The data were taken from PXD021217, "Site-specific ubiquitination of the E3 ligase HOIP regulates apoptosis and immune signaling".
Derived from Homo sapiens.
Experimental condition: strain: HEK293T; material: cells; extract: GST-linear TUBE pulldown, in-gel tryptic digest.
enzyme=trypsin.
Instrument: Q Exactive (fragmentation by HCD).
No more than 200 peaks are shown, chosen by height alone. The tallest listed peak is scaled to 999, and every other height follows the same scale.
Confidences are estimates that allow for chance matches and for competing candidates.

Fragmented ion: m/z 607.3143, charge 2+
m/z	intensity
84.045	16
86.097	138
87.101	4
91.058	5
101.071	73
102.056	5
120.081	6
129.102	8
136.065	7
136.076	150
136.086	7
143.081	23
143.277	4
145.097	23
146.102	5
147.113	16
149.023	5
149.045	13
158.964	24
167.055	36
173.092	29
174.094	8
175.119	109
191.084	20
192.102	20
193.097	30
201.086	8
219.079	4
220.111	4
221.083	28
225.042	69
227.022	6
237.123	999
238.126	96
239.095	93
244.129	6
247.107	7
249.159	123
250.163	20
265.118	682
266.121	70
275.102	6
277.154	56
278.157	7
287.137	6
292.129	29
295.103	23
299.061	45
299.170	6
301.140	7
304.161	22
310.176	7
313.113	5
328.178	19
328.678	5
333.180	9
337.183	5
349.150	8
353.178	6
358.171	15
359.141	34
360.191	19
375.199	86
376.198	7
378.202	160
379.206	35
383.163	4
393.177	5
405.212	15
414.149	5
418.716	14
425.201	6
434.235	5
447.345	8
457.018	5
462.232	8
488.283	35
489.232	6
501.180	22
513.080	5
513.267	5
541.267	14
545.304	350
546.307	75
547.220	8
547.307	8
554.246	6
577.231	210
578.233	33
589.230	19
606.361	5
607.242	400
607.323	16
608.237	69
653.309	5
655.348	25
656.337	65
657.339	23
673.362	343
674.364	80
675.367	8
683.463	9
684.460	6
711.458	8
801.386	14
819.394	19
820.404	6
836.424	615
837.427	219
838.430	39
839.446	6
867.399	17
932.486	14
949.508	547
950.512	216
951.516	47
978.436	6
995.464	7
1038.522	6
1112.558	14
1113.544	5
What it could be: no reliable match
Precursor neutral mass: 1212.614 Da